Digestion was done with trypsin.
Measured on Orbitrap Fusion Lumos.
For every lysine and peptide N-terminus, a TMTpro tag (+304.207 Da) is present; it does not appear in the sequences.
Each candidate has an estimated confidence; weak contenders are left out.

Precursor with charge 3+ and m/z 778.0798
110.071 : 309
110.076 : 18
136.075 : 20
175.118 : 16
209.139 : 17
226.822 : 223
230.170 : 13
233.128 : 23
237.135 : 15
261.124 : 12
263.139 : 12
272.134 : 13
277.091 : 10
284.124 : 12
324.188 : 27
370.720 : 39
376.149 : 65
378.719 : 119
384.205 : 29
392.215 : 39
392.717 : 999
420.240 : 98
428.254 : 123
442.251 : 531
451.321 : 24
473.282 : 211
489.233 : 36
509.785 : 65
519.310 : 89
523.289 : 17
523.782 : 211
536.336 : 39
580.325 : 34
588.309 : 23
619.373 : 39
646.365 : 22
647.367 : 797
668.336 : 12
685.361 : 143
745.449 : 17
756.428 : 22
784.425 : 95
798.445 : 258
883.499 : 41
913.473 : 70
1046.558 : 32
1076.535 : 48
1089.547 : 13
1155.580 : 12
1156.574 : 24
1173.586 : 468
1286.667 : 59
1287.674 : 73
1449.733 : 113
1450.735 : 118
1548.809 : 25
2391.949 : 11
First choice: DVQHVYLPYDLPDALNR
How sure: 0.99
Modified residues: only the fixed ones
Calculated monoisotopic mass: 2331.2184 Da
Stretches of unproven order: A14-N16
Assignments:
110.071 : 309 immonium H
110.076 : 18 unknown
136.075 : 20 immonium Y
175.118 : 16 y1
209.139 : 17 int(HV-CO)
226.822 : 223 unknown
230.170 : 13 unknown
233.128 : 23 int(PY-CO)
237.135 : 15 int(HV)
261.124 : 12 int(PY)
263.139 : 12 int(VY)
272.134 : 13 y2-NH3
277.091 : 10 unknown
284.124 : 12 int(PDA)
324.188 : 27 unknown
370.720 : 39 unknown
376.149 : 65 int(PYD)
378.719 : 119 unknown
384.205 : 29 b4-NH3^2
392.215 : 39 unknown
392.717 : 999 b4^2
420.240 : 98 b1
428.254 : 123 unknown
442.251 : 531 b5^2
451.321 : 24 unknown
473.282 : 211 y4
489.233 : 36 int(LPYD)
509.785 : 65 unknown
519.310 : 89 b2
523.289 : 17 unknown
523.782 : 211 b6^2
536.336 : 39 unknown
580.325 : 34 b7^2
588.309 : 23 y5
619.373 : 39 a3
646.365 : 22 unknown
647.367 : 797 b3
668.336 : 12 y6-NH3
685.361 : 143 y6
745.449 : 17 unknown
756.428 : 22 a4
784.425 : 95 b4
798.445 : 258 y7
883.499 : 41 b5
913.473 : 70 y8
1046.558 : 32 b6
1076.535 : 48 y9
1089.547 : 13 unknown
1155.580 : 12 y10-H2O
1156.574 : 24 unknown
1173.586 : 468 y10
1286.667 : 59 y11
1287.674 : 73 y11 M+1
1449.733 : 113 y12
1450.735 : 118 y12 M+1
1548.809 : 25 y13
2391.949 : 11 unknown